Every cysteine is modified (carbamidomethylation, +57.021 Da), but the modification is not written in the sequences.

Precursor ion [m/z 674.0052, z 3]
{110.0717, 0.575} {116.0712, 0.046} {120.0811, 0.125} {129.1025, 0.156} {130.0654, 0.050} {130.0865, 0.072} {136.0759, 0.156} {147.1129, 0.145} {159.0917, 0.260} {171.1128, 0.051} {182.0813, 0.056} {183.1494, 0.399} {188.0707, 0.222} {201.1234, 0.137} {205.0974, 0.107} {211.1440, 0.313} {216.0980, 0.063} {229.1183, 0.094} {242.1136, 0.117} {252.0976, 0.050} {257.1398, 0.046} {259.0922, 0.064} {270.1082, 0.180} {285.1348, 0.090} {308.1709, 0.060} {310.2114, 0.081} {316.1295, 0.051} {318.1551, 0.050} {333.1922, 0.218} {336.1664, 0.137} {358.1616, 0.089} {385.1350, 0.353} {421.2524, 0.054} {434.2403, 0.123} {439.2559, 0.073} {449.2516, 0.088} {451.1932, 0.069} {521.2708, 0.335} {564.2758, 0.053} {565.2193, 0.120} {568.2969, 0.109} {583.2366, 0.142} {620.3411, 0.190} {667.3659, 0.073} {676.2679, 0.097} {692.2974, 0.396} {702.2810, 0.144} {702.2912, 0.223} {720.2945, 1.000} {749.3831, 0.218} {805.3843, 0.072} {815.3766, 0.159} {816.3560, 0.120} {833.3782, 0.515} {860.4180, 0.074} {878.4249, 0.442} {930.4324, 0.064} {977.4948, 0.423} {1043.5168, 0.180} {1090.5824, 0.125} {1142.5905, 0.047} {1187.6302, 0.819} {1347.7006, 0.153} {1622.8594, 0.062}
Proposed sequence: [+26.0157]-ENDPTHIPLVEEVSTWK
Conf.: strong, 90%
Close rivals: -
Modified residues: an acetaldehyde adduct on the N-terminus | Theoretical neutral mass: 2018.9949 Da | Precursor error: -0.6 ppm | Backbone bonds with an ion: 14 of 16 | Protein: Ankyrin repeat, SAM and basic leucine zipper domain-containing protein 1 (Asz1, Q8VD46) | Taxon: Mus musculus | Residues the ladder does not order: E1-N2, P4-T5
Labelled peaks: {"147.11": "y1", "333.19": "y2", "434.24": "y3", "521.27": "y4", "620.34": "y5", "749.38": "y6", "878.42": "y7", "977.49": "y8", "1090.58": "y9", "1187.63": "y10", "270.11": "b2", "385.14": "b3", "583.24": "b5", "720.29": "b6", "833.38": "b7", "930.43": "b8", "1043.52": "b9", "1142.59": "b10", "129.10": "y1-H2O", "130.09": "y1-NH3", "860.42": "y7-H2O", "252.10": "b2-H2O", "702.28": "b6-H2O", "815.38": "b7-H2O", "816.36": "b7-NH3", "242.11": "a2", "692.30": "a6", "805.38": "a7", "183.15": "int IP-CO", "201.12": "int VE-CO", "211.14": "int IP", "229.12": "int VE", "259.09": "int EE", "310.21": "int PLV", "318.16": "int PTH-H2O", "336.17": "int PTH", "358.16": "int VEE", "439.26": "int PLVE", "449.25": "int PTHI", "451.19": "int DPTH", "568.30": "int PLVEE", "667.37": "int PLVEEV", "110.07": "imm H", "159.09": "imm W"}

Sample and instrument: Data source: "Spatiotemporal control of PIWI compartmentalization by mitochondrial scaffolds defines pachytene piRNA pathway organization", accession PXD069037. The sample was sourced from Mus musculus. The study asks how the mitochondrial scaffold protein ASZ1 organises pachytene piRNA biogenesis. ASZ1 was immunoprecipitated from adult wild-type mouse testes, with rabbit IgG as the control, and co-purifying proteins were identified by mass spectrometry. Enzyme used for proteolysis: trypsin. Source instrument: Q Exactive. Multiply charged fragments may be listed at their singly charged m/z, since the data were charge-deconvoluted.